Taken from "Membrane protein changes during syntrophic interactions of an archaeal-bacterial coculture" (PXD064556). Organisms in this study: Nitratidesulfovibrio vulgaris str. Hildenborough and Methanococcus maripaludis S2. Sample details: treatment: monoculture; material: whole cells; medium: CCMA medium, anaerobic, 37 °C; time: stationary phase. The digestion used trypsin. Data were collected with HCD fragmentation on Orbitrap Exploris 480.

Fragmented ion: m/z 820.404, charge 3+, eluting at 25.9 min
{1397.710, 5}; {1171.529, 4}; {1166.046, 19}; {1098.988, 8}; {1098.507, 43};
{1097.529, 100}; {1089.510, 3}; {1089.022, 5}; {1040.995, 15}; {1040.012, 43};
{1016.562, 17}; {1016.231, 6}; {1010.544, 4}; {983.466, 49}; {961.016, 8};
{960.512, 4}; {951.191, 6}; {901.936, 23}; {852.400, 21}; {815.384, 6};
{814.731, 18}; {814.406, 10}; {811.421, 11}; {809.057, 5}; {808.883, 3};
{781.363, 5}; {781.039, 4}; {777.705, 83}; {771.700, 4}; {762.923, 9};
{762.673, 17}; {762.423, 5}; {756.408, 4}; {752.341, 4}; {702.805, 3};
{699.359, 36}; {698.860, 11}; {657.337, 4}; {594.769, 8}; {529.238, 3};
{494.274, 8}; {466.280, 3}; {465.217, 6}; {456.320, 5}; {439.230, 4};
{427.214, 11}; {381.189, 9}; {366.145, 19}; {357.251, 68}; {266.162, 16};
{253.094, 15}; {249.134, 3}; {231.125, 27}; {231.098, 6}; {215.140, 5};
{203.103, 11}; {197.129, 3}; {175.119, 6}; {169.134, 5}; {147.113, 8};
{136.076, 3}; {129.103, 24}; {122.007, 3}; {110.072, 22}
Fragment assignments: 175.119 -> y1 +R; 439.230 -> y3 +YT; 427.214 -> y6^2+ +REE; 594.769 -> y9^2+ +YGD; 702.805 -> y11^2+ +SE; 752.341 -> y12^2+ +V; 808.883 -> y13^2+ +L; 852.400 -> y14^2+ +S; 901.936 -> y15^2+ +V; 983.466 -> y16^2+ +Y; 1040.012 -> y17^2+ +I; 1097.529 -> y18^2+ +D; 1166.046 -> y19^2+ +H; 777.705 -> y19^3+; 266.162 -> b2 +KH; 381.189 -> b3 +D; 494.274 -> b4 +I; 657.337 -> b5 +Y; 756.408 -> b6 +V; 249.134 -> b2-17; 466.280 -> a4; 814.731 -> prec-17^3+; 253.094 -> internal-HD; 110.072 -> immonium H; 136.076 -> immonium Y
Candidate peptides:
- KHDIYVSLVSEYGDREEYTR - almost certain
Formula: C108H163N29O37 | Calculated mass: 2458.1765 Da | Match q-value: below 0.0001 | Protein: RNA 2'-O-methyl modification protein (NOP5/NOP56) (MMP0596, Q6LZM8) | Position in protein: 168-187 | Precursor neutral mass: 2458.190 Da